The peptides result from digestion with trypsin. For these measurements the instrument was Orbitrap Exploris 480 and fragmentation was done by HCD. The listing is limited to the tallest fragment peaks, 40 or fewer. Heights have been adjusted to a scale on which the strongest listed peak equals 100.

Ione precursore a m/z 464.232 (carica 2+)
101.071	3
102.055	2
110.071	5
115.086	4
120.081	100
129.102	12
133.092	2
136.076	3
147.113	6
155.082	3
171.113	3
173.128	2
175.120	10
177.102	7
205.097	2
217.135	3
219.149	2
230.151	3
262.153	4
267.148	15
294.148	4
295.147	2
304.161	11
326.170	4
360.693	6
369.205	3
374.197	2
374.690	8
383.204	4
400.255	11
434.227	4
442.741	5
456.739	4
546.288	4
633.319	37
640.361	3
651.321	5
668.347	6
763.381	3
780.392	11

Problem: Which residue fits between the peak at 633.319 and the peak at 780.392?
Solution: They sit 147.073 apart, and that matches phenylalanine (F) (residue mass 147.068).

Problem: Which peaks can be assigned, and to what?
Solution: 102.055 is imm E, 120.081 is imm F, 175.120 is y1+, 267.148 is a2+, 295.147 is b2+, 304.161 is y2+, 546.288 is y4+, 633.319 is y5+, 780.392 is y6+

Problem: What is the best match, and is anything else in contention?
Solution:
1. FFSLEER (95%)

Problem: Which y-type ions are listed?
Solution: y1, y2, y4, y5 and y6.

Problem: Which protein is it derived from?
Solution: Phosphopantetheine adenylyltransferase (coaD, Q1LRQ5), residues 44 to 50.

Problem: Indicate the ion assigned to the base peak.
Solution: At m/z 120.081: imm F, corresponding to the immonium ion of phenylalanine.

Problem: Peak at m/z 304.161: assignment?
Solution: m/z 304.161 corresponds to y2+, i.e. the last 2 residues (ER), charge 1+.